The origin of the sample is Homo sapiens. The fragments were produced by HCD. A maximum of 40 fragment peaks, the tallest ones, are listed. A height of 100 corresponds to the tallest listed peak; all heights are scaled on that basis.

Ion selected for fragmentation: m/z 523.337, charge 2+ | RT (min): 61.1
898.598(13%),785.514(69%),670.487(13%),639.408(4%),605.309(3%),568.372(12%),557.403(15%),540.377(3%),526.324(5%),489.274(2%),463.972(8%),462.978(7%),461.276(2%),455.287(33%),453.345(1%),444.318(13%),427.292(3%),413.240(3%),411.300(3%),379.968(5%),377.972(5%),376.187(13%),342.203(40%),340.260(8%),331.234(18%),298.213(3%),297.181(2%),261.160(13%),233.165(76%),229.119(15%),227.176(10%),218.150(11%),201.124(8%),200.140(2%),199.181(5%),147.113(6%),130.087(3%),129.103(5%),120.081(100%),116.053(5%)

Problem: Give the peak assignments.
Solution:
y1+	147.113
y2+	218.150
y3+	331.234
y4+	444.318
y5+	557.403
y6+	670.487
y7+	785.514
y8+	898.598
b2+	261.160
b3+	376.187
b4+	489.274
y1-H2O+	129.103
y1-NH3+	130.087
y2-H2O+	200.140
y2-NH3+	201.124
y4-NH3+	427.292
y5-NH3+	540.377
a2+	233.165
a4+	461.276
internal IL-CO	199.181
internal IL	227.176
internal LD	229.119
internal LLA	298.213
internal ILL	340.260
internal LDI	342.203
internal LLLA	411.300
internal ILLL	453.345
internal LDIL	455.287
F immonium	120.081

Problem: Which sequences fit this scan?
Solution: FLDILLLAK [near certain]

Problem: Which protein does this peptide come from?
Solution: Cytochrome P450 4A11 (CYP4A11, Q02928), residues 291 to 299; it is shared, with other genes numbering 1.